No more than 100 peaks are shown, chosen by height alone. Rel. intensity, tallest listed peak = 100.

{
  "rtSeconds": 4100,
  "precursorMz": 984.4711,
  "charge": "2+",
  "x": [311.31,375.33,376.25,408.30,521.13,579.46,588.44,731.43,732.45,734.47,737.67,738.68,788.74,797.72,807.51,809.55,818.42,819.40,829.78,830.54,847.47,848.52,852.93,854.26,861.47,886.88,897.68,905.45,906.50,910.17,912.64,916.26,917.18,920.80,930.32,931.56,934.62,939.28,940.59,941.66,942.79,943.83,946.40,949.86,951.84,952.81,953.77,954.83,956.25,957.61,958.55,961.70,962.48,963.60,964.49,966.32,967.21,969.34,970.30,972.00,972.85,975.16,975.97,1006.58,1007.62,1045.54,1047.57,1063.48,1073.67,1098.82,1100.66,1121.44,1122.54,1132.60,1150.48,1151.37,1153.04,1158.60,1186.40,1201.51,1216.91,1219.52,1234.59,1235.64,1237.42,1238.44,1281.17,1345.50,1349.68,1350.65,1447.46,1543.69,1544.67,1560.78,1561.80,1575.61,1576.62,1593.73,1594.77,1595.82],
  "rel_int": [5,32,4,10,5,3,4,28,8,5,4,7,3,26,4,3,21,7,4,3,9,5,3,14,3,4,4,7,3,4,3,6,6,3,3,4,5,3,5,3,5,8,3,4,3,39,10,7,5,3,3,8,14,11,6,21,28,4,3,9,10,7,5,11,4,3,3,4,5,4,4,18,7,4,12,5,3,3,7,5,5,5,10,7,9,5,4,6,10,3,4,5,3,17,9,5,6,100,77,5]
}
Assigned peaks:
| m/z | ion |
|---|---|
| 375.33 | b3 |
| 376.25 | b3 13C |
| 408.30 | y3 |
| 731.43 | y6 |
| 732.45 | y6 13C |
| 734.47 | b6 |
| 797.72 | y14^2 |
| 818.42 | y7 |
| 847.47 | b7 |
| 848.52 | b7 13C |
| 854.26 | y15^2 |
| 905.45 | y8 |
| 906.50 | y8 13C |
| 962.48 | b8 |
| 963.60 | b8 13C |
| 1006.58 | y9 |
| 1007.62 | y9 13C |
| 1045.54 | b9-H2O |
| 1063.48 | b9 |
| 1121.44 | y10 |
| 1132.60 | b10-H2O |
| 1150.48 | b10 |
| 1151.37 | b10 13C |
| 1219.52 | b11-H2O |
| 1234.59 | y11 |
| 1235.64 | y11 13C |
| 1237.42 | b11 |
| 1238.44 | b11 13C |
| 1349.68 | y12 |
| 1350.65 | y12 13C |
| 1543.69 | b14-NH3 |
| 1544.67 | b14-NH3 13C |
| 1560.78 | b14 |
| 1561.80 | b14 13C |
| 1593.73 | y14 |
| 1594.77 | y14 13C |
Ranking:
  M(+15.99)NIPFDLDTSSPLINM(+15.99)K: 99%
Mods: oxidation on M1 and oxidation on M16
Formula: C85H138N20O29S2
Calculated monoisotopic mass: 1966.9380 Da
Error: -5.3 ppm
Share of listed intensity explained: 58%
Observed mass: 1966.928 Da
Order taken from the database: M1-N2, P4-F5, P12-I14, N15-K17

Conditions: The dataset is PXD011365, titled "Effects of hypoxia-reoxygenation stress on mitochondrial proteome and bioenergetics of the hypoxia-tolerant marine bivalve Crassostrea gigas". Material from Magallana gigas was analysed. Sample details: material: gill mitochondria. The sample was digested using trypsin. Note that fragmentation was by CID. Expect fragment mass errors of up to 0.5 m/z.